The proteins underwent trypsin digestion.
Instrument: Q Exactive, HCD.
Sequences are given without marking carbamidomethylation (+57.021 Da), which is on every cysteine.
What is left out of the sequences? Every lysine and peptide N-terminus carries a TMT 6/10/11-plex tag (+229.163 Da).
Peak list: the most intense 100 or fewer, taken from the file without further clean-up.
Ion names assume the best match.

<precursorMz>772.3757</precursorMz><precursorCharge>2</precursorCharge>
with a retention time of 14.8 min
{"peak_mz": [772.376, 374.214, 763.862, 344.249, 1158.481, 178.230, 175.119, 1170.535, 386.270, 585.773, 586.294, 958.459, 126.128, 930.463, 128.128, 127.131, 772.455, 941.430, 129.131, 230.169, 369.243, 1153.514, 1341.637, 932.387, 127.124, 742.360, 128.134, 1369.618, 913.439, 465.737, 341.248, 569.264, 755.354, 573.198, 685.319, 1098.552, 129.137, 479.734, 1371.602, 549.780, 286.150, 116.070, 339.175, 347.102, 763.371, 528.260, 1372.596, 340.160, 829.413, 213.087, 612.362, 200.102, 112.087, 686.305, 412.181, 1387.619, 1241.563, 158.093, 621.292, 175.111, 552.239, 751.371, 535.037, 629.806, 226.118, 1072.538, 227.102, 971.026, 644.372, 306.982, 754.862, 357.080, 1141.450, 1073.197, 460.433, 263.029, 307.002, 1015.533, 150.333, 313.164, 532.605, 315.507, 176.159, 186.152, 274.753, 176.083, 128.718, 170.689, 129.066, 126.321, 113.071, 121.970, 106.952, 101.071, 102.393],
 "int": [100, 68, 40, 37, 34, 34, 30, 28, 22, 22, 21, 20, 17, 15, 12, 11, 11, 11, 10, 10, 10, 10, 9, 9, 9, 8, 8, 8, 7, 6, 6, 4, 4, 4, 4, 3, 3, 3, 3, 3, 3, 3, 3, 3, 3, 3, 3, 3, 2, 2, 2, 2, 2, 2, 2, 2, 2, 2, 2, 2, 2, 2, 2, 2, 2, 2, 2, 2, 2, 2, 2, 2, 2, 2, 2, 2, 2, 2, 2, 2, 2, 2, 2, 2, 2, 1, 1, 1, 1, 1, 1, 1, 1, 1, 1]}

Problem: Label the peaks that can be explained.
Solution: [(175.119, "y1"), (374.214, "y3"), (586.294, "y5"), (932.387, "y8"), (1158.481, "y10"), (386.270, "b1"), (612.362, "b3"), (829.413, "b5"), (958.459, "b6"), (479.734, "b6(2+)"), (528.260, "b7(2+)"), (1170.535, "b8"), (585.773, "b8(2+)"), (1241.563, "b9"), (621.292, "b9(2+)"), (685.319, "b10(2+)"), (158.093, "y1-NH3"), (286.150, "y2-NH3"), (569.264, "y5-NH3"), (1141.450, "y10-NH3"), (941.430, "b6-NH3"), (1153.514, "b8-NH3"), (930.463, "a6"), (763.371, "p-H2O(2+)"), (763.862, "p-NH3(2+)"), (772.376, "p(2+)"), (200.102, "internal AQ"), (213.087, "internal PD"), (227.102, "internal PE"), (347.102, "internal ECG"), (412.181, "internal PDAQ"), (573.198, "internal PECGE"), (101.071, "immonium Q"), (112.087, "immonium R-NH3"), (230.169, "tag ion"), (126.128, "tag reporter"), (127.124, "tag reporter"), (127.131, "tag reporter"), (128.128, "tag reporter"), (128.134, "tag reporter"), (129.131, "tag reporter"), (129.137, "tag reporter")]

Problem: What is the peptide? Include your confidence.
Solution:
1. RPECGEPDAQR, 99%

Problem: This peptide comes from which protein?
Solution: Nuclear pore complex protein Nup85 (Nup85, Q4QQS8), residues 611 to 621; number of other genes with the same peptide: 1.

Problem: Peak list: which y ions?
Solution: y1, y3, y5, y8 and y10.

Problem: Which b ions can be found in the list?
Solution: b1, b3, b5, b6, b7, b8, b9 and b10.

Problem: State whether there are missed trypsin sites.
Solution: The peptide contains none.